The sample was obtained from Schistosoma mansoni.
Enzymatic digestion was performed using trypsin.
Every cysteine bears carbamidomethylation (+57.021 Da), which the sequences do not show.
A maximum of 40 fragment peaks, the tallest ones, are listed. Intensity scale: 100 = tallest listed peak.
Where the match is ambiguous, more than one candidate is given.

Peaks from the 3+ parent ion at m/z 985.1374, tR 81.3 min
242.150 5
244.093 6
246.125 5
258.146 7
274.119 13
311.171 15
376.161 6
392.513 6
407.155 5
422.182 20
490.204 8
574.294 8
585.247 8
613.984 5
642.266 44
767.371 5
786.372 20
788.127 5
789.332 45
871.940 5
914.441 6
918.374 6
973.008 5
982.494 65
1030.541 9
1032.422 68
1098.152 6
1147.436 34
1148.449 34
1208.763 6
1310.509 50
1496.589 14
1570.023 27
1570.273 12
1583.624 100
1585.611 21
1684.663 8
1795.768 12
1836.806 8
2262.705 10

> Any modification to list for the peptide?
No, there is none to report.

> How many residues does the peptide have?
Peptide length = 25 residues.

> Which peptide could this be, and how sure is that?
AGISLNNNFVKLVSWYDNEFGYSCR
Estimated confidence: secure, 99%

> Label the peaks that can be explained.
1583.624 -> y12, 1032.422 -> y8, 1310.509 -> y10, 789.332 -> y6, 642.266 -> y5, 1148.449 -> y9 isotope, 1147.436 -> y9, 422.182 -> y3, 311.171 -> b4-H2O, 1496.589 -> y11, 274.119 -> internal SW, 1795.768 -> y14, 1030.541 -> b10, 490.204 -> internal NNNF, 585.247 -> y4, 258.146 -> internal GIS, 918.374 -> y7, 244.093 -> internal NE, 914.441 -> b9-NH3, 376.161 -> internal NNF, 246.125 -> internal SW-CO, 242.150 -> b3, 767.371 -> b8-NH3

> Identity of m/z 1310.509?
m/z 1310.509 is y10: the last 10 residues (YDNEFGYSCR), charge 1+.

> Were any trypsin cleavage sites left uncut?
The chain stayed uncut after K11, which makes 1.

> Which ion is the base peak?
The ion at m/z 1583.624 is y12, corresponding to the last 12 residues (SWYDNEFGYSCR), charge 1+.

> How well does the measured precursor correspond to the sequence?
The m/z should be 985.1361 in theory, so the error is +1.3 ppm.